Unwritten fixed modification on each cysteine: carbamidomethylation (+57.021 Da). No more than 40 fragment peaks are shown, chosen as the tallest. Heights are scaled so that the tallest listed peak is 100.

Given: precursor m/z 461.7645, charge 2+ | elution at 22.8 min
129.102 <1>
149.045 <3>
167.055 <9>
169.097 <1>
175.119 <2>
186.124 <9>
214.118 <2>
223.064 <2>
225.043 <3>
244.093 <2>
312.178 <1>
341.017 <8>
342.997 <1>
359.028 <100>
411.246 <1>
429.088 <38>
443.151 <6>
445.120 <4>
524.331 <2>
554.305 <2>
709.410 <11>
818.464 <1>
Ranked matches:
1) NVGQLVHR: 0.90
Mods: none | Elemental formula: C39H67N15O11 | Monoisotopic mass: 921.5144 Da | Error: -0.0 ppm | Matched intensity: 13% | Backbone bonds with an ion: 5 of 7 | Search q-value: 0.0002 | Source protein: RNA helicase (A0A0F7SVN7) | Protein's organism: Phaffia rhodozyma | Precursor neutral mass: 921.514 Da
Peak annotations: 709.41 y6, 186.12 a2, 214.12 b2, 175.12 y1, 524.33 y4, 411.25 y3, 312.18 y2

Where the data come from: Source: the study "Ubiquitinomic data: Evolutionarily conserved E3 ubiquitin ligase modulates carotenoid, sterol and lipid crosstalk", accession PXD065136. In terms of species, the sample is from Phaffia rhodozyma. The sample: strain: CBS 6938; genotype: wild type; material: cells; time: 12 h culture; extract: K-ε-GG ubiquitin remnant peptide enrichment. Digest: trypsin. Instrument = Q Exactive HF-X; fragmentation = HCD.